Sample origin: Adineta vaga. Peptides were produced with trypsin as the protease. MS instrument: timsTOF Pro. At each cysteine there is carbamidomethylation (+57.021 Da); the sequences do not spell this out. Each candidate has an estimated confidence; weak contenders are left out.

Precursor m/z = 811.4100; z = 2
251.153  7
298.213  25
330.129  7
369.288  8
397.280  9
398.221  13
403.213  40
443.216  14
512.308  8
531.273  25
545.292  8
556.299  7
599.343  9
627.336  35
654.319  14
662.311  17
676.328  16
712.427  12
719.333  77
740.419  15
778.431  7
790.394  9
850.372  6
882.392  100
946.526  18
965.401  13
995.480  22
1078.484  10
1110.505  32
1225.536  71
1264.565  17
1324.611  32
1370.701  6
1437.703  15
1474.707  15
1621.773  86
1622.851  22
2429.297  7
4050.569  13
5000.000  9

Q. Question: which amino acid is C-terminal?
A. Residue: arginine (R).

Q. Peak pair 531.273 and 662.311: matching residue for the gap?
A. Peak-to-peak difference 131.038; matches methionine (M), residue mass 131.040.

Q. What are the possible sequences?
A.
#1 LAIVDDIYGMQPMR - 99%

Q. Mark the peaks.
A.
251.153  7 ?
298.213  25 b3
330.129  7 VDD internal
369.288  8 a4
397.280  9 b4
398.221  13 ?
403.213  40 y3
443.216  14 IVDD internal
512.308  8 b5
531.273  25 y4
545.292  8 ?
556.299  7 ?
599.343  9 a6
627.336  35 b6
654.319  14 ?
662.311  17 y5
676.328  16 ?
712.427  12 a7
719.333  77 y6
740.419  15 b7
778.431  7 ?
790.394  9 ?
850.372  6 ?
882.392  100 y7
946.526  18 ?
965.401  13 ?
995.480  22 y8
1078.484  10 ?
1110.505  32 y9
1225.536  71 y10
1264.565  17 ?
1324.611  32 y11
1370.701  6 ?
1437.703  15 ?
1474.707  15 ?
1621.773  86 ?
1622.851  22 ?
2429.297  7 ?
4050.569  13 ?
5000.000  9 ?

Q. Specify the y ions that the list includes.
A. y3, y4, y5, y6, y7, y8, y9, y10 and y11.

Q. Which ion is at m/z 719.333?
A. m/z 719.333: y6, the last 6 residues (GMQPMR), charge 1+.

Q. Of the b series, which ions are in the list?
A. b3, b4, b5, b6 and b7.